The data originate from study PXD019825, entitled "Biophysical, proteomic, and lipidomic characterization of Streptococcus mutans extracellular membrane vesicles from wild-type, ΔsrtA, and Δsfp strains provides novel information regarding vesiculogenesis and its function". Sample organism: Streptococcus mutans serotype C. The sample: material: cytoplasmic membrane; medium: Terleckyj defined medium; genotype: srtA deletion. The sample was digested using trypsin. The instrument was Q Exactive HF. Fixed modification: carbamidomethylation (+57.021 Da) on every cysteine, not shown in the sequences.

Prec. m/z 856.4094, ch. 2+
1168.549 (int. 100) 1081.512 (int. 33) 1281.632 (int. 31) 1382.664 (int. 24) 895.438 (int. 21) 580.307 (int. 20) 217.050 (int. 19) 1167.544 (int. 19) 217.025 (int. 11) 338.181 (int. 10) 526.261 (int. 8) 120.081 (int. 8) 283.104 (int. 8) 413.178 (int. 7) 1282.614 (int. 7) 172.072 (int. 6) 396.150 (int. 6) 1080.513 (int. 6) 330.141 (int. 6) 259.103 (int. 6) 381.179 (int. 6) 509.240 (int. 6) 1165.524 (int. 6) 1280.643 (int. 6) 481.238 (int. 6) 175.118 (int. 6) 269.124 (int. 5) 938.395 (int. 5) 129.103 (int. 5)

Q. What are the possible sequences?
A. GSNATISGESLN(+0.98)LEYR - 98%

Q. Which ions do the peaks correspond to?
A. y(1) (175.12); y(2) (338.18); y(4) (580.31); y(7) (895.44); y(9) (1081.51); y(10) (1168.55); y(11) (1281.63); y(12) (1382.66); b(3) (259.10); b(4) (330.14); b(5)-18 (413.18); b(6)-18 (526.26)

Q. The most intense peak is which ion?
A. The ion y(10) accounts for m/z 1168.549: the last 10 residues (SGESLNLEYR), charge 1+.

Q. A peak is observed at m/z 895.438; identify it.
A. That peak, m/z 895.438, is y(7): the last 7 residues (SLNLEYR), charge 1+.